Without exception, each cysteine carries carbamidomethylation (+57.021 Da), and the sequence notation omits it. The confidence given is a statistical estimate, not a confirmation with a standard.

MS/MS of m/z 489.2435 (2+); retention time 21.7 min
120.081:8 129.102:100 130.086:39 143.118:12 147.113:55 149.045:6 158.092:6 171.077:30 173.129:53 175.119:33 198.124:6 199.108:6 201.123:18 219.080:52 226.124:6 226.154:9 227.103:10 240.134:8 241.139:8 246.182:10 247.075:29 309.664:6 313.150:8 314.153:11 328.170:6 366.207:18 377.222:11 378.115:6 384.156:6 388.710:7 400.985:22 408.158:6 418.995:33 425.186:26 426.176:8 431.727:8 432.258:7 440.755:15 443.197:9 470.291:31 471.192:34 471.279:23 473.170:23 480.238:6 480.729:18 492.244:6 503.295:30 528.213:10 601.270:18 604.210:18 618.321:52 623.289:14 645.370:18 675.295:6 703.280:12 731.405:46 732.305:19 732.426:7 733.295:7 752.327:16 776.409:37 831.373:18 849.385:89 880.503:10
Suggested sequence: KPEMDMVK (99%)
Formula: C41H72N10O13S2
Calculated monoisotopic mass: 976.4722 Da
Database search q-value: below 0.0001
Organism: Dicentrarchus labrax
Peak assignments:
129.102,y1-H2O
130.086,y1-NH3
147.113,y1
226.154,b2
246.182,y2
377.222,y3
378.115,int(MDM)
473.170,int(PEMD)
480.238,p-H2O(2+)
480.729,p-NH3(2+)
492.244,y4
601.270,b5
604.210,int(PEMDM)
623.289,y5
703.280,int(PEMDMV)
732.305,b6
752.327,y6
831.373,b7
849.385,y7
Probably co-isolated: DMLDAKER, charge 2, m/z 489.24; its peaks: y1 175.119, b2 247.075, y3 432.258, y4 503.295, y5 618.321, y6 731.405

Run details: Species: Dicentrarchus labrax. Experimental condition: material: blood serum. Proteins were cut into peptides with trypsin. Recorded on Orbitrap Exploris 480.